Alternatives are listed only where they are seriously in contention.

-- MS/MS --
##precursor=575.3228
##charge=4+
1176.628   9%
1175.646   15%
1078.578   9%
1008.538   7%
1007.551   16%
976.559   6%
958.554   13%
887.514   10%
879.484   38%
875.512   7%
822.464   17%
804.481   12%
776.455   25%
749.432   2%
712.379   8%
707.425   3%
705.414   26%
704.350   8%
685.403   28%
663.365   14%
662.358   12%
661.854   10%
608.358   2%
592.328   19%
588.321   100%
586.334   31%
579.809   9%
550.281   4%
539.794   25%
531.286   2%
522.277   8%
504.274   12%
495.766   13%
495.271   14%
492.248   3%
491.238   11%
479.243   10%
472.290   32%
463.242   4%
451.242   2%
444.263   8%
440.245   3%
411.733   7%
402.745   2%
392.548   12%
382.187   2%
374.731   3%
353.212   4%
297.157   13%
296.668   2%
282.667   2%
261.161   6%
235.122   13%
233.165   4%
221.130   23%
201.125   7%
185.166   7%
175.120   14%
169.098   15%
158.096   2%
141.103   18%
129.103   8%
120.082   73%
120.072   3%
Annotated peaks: y1 +R (175.120), y4 +PSL (472.290), y5 +N (586.334), y6 +V (685.403), y7 +H (822.464), y7 2+ (411.733), y8 +G (879.484), y8 2+ (440.245), y9 +Q (1007.551), y9 2+ (504.274), y10 +A (1078.578), y10 2+ (539.794), y11 +P (1175.646), y11 2+ (588.321), y11 3+ (392.548), y12 2+ +F (661.854), y13 2+ +T (712.379), b2 +AP (169.098), b5 +PHF (550.281), b6 +L (663.365), b7 +L (776.455), b8 +V (875.512), b9 +T (976.559), y1-NH3 (158.096), y9-H2O 2+ (495.271), y9-NH3 2+ (495.766), y10-NH3 2+ (531.286), y11-NH3 2+ (579.809), y18-NH3 2+ (1008.538), b9-H2O (958.554), a2 (141.103), internal-VT (201.125), internal-FL-CO (233.165), internal-PH (235.122), internal-FL (261.161), internal-PAQ (297.157), internal-PHF (382.187), internal-PPHF (479.243), internal-PAQGH (491.238), internal-PPHFL (592.328), internal-PHFLL (608.358), internal-PPHFLL (705.414), internal-PHFLLV (707.425), immonium F (120.082), y12 2+ iso1 (662.358)
Top candidate: APPHFLLVTFPAQGHVNPSLR (prob. 99%)
Modified residues: none
Elemental formula: C108H164N30O26
Calculated mass: 2297.2433 Da
Precursor error: +8.2 ppm
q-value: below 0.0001
Residues the ladder does not order: A1-P2, P3-F5, P18-L20

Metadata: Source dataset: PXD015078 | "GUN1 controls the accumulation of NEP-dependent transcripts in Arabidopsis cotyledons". The sample under study is from Arabidopsis thaliana. Conditions of this sample: strain: Col-0; genotype: wild type; material: seedlings (cotyledons); treatment: none (no lincomycin); time: 6 days after sowing; extract: soluble protein fraction. The proteins underwent trypsin digestion. These spectra were measured on Q Exactive.